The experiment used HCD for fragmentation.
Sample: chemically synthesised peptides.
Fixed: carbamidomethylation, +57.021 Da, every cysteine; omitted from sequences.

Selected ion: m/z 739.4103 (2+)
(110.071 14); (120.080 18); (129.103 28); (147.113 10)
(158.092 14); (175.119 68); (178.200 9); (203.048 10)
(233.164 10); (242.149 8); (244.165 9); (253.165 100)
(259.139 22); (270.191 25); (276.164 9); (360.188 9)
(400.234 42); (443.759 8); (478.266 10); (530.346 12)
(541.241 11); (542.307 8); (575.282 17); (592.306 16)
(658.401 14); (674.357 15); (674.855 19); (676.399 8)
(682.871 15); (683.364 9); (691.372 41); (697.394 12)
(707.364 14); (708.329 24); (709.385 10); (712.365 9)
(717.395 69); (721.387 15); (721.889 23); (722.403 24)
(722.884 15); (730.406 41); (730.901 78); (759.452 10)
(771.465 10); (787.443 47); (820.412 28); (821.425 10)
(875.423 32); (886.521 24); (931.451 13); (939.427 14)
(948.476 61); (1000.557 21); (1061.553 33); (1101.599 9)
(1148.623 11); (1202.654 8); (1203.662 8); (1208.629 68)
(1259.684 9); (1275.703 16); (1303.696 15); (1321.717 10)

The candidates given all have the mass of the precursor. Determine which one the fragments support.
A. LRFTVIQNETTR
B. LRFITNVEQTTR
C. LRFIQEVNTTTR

It is C, LRFIQEVNTTTR. The matched b and y ions number 9 for A, 11 for B and 20 for C.

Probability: 0.99
Peak identities:
y1 +R 175.12
y2 +T 276.16
y4 +TT 478.27
y5 +N 592.31
y6 +V 691.37
y7 +E 820.41
y8 +Q 948.48
y9 +I 1061.55
y10 +F 1208.63
y11 2+ +R 682.87
b2 +LR 270.19
b4 +FI 530.35
b5 +Q 658.40
b6 +E 787.44
b7 +V 886.52
b7 2+ 443.76
b8 +N 1000.56
b9 +T 1101.60
b10 +T 1202.65
b11 +T 1303.70
y1-NH3 158.09
y2-NH3 259.14
y3-NH3 360.19
y5-NH3 575.28
y6-NH3 674.36
y8-NH3 931.45
b2-NH3 253.17
b3-NH3 400.23
b9-H2O 2+ 542.31
a6 759.45
a11 1275.70
precursor-H2O 2+ 730.41
precursor-NH3 2+ 730.90
IQ internal 242.15
immonium F 120.08
b10 isotope 1203.66